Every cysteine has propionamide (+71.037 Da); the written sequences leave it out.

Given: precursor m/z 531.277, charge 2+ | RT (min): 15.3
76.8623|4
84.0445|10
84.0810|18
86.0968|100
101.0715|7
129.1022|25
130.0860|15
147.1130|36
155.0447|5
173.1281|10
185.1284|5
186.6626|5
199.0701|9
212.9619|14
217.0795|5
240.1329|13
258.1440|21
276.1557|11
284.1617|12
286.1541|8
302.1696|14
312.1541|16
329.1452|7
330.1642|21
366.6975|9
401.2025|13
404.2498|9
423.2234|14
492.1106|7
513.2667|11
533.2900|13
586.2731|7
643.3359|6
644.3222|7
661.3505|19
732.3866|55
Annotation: E-H2O immonium (84.0445) | K-NH3 immonium (84.0810) | L/I immonium (86.0968) | Q immonium (101.0715) | y1-H2O (129.1022) | y1-NH3 (130.0860) | y1 (147.1130) | internal-LA (185.1284) | b2-H2O (199.0701) | b2 (217.0795) | y2-H2O (258.1440) | y2 (276.1557) | a3 (302.1696) | b3-H2O (312.1541) | internal-AQE (329.1452) | b3 (330.1642) | y6++ (366.6975) | b4 (401.2025) | y3 (404.2498) | y4 (533.2900) | y5-H2O (643.3359) | y5-NH3 (644.3222) | y5 (661.3505) | y6 (732.3866)
Putative peptide: [Formyl]-TSLAQEKEK
Assignment confidence: strong
Close rivals: n/a
PTMs: formylation on the N-terminus; Elemental formula: C44H76N12O18; Monoisotopic mass: 1060.5401 Da; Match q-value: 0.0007; Species: Bos taurus; Order not shown by the fragments: T1-S2

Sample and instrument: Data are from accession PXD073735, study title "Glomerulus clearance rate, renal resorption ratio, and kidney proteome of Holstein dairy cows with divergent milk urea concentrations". The analysed material came from Bos taurus. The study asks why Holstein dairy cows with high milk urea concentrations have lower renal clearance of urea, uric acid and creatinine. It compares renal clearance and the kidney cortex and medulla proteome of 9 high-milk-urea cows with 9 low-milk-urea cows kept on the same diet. Experimental condition: strain: German Holstein; material: kidney cortex and medulla; medium: total mixed ration, 15% crude protein. Proteins were proteolysed with trypsin. The instrument used was Q Exactive HF.